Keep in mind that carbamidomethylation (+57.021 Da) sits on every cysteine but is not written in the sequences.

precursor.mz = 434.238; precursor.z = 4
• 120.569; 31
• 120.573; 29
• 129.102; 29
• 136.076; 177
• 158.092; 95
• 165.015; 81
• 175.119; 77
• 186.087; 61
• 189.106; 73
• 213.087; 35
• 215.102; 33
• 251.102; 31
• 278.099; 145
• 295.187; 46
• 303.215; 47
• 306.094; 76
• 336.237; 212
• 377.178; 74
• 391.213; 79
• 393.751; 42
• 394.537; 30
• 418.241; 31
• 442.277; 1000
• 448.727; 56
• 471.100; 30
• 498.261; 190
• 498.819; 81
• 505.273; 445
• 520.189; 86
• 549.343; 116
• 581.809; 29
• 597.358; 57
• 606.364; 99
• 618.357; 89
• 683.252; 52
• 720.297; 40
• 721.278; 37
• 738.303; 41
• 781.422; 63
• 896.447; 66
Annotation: 175.119 [y1] | 336.237 [y5^2+] | 393.751 [y6^2+] | 442.277 [y7^2+] | 295.187 [y7^3+] | 498.819 [y8^2+] | 549.343 [y9^2+] | 606.364 [y10^2+] | 186.087 [b2] | 738.303 [b7] | 597.358 [y10-H2O^2+] | 720.297 [b7-H2O] | 721.278 [b7-NH3] | 158.092 [a2] | 213.087 [int PD] | 215.102 [int DV] | 251.102 [int SY] | 136.076 [immonium Y]
Matches:
  NASSYNTLPDVKLRR, 99%
Modified residues: none | Elemental formula: C74H124N24O24 | Calculated mass: 1732.9220 Da | Share of listed intensity explained: 55% | Backbone bonds with an ion: 8 of 14 | Protein: Mitotic chromosome and X-chromosome-associated protein mix-1 (mix-1, Q09591) | Precursor neutral mass: 1732.923 Da

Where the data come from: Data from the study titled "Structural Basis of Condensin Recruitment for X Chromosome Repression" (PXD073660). Organism of origin: Caenorhabditis elegans. Sample conditions: treatment: BS3 cross-linking; dose: 0.5 mM BS3; extract: in-gel trypsin digest of cross-linked bands. The sample was digested using trypsin. Data were collected on Orbitrap Ascend.